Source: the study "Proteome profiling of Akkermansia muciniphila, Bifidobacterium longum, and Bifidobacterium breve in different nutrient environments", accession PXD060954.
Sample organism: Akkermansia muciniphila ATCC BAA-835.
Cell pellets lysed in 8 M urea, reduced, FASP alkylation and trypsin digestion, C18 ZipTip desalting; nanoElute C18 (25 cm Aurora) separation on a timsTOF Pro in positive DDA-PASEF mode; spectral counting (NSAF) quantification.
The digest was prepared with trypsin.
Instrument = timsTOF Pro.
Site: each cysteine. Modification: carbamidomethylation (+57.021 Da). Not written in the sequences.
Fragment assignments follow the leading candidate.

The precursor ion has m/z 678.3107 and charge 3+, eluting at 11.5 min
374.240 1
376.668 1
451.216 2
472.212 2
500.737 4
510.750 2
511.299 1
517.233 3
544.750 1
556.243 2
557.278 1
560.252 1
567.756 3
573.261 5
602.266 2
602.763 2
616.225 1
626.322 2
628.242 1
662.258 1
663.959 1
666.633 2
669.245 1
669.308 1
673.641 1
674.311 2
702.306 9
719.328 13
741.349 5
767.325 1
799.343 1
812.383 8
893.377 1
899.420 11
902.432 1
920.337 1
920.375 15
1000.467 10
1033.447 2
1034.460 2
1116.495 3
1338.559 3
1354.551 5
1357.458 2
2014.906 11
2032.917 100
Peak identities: 374.24 is y3; 511.30 is y4; 626.32 is y5; 741.35 is y6; 812.38 is y7; 899.42 is y8; 1000.47 is y9; 500.74 is y9++; 557.28 is y10++; 472.21 is b4; 573.26 is b5; 702.31 is b6; 920.38 is b7; 1033.45 is b8; 517.23 is b8++; 567.76 is b9++; 556.24 is b5-NH3; 1116.50 is b9-H2O; 602.27 is b10-H2O++; 602.76 is b10-NH3++; 674.31 is a6; 2032.92 is precursor
Possible sequences:
1) RGEETEW(+31.99)ITSADDHNIK [0.90]
Modifications: dioxidation on W7; Formula: C84H129N25O34; Monoisotopic mass: 2031.9134 Da; Precursor error: -1.5 ppm; Intensity explained: 77%; Bonds covered: 11 of 16; Neutral mass: 2031.910 Da; Order not fixed by the main ion series: R1-E4, N15-K17